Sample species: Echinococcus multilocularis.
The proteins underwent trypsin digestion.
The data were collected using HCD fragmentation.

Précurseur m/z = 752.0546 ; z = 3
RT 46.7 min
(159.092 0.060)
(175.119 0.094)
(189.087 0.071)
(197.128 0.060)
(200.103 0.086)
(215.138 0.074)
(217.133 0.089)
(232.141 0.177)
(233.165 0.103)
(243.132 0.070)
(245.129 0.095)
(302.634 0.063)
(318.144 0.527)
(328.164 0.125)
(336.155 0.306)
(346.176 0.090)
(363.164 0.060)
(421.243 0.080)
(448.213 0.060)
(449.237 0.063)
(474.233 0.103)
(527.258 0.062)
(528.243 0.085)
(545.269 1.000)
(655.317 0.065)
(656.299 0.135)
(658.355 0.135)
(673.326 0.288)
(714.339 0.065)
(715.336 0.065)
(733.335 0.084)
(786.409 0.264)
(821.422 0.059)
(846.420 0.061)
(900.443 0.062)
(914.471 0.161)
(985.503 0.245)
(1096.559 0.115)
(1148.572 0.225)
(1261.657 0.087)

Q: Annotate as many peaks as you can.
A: 175.119 y(1), 189.087 b(2), 200.103 int QA, 217.133 int PF-CO, 232.141 y(2), 245.129 int PF, 318.144 b(3)-H2O, 328.164 y(6)-H2O^2+, 336.155 b(3), 346.176 int PFT, 363.164 int YAQ, 421.243 a(4), 448.213 y(4), 449.237 b(4), 474.233 int PFTQ, 527.258 y(5)-H2O, 528.243 y(5)-NH3, 545.269 y(5), 655.317 y(6)-H2O, 656.299 y(6)-NH3, 658.355 int PFTQAL, 673.326 y(6), 786.409 y(7), 846.420 y(15)-NH3^2+, 914.471 y(8), 985.503 y(9), 1148.572 y(10), 1261.657 y(11)

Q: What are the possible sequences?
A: TSFIPFTQALYAQLQPSEGR 0.99

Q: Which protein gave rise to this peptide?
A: Serine protease inhibitor (serp1, Q8WT41), residues 5 to 24.

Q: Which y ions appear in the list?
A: y1, y2, y4, y5, y6, y7, y8, y9, y10 and y11.